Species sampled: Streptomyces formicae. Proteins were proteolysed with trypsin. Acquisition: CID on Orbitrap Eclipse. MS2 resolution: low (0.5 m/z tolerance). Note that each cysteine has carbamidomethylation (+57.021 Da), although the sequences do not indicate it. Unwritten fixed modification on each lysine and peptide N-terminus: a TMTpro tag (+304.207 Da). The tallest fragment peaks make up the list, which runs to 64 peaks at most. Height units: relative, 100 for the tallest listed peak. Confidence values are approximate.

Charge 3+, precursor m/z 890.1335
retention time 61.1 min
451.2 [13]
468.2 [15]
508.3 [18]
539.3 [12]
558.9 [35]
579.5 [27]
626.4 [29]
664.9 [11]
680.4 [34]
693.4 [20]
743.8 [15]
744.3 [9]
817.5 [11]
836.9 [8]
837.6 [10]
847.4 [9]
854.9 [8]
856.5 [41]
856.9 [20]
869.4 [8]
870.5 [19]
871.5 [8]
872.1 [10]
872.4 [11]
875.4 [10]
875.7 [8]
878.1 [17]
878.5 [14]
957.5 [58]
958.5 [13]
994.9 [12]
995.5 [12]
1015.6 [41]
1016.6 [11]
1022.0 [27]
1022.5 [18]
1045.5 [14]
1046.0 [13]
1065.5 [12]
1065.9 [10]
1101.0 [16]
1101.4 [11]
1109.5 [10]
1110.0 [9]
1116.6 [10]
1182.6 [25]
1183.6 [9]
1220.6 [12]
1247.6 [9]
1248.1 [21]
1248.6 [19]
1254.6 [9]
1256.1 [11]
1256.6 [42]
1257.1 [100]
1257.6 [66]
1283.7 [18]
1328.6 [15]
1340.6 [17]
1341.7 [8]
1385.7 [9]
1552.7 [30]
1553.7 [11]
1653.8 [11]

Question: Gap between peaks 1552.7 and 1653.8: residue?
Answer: Subtraction gives 101.1, which matches the residue mass of threonine (T) (101.0).

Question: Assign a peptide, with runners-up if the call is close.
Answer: YASPFSPQTGPDTPTHTGAK
Chance of being right: 99%
Also possible: nothing close

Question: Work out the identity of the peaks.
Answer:
957.5  b6
1015.6  y7
856.5  y14(2+)
558.9  y8(2+)
680.4  y4
1552.7  b12
626.4  b3
579.5  y3
1022.0  y17(2+)
1182.6  b8
693.4  y11(2+)
870.5  b5
1283.7  b9
508.3  y7(2+)
1340.6  b10
743.8  y12(2+)
1328.6  y10
468.2  b1
1045.5  b17(2+)
451.2  y1
958.5  b6+i
539.3  b2
994.9  b16(2+)
664.9  y10(2+)
1653.8  b13
1553.7  b12+i
1016.6  y7+i
817.5  y5
1116.6  y8
1109.5  b19(2+)
1183.6  b8+i
1385.7  y11
871.5  b5+i
1341.7  b10+i

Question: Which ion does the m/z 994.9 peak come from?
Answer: m/z 994.9 is identified as b16(2+), representing the first 16 residues (YASPFSPQTGPDTPTH), charge 2+.

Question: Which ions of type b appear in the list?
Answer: b1, b2, b3, b5, b6, b8, b9, b10, b12, b13, b16, b17 and b19.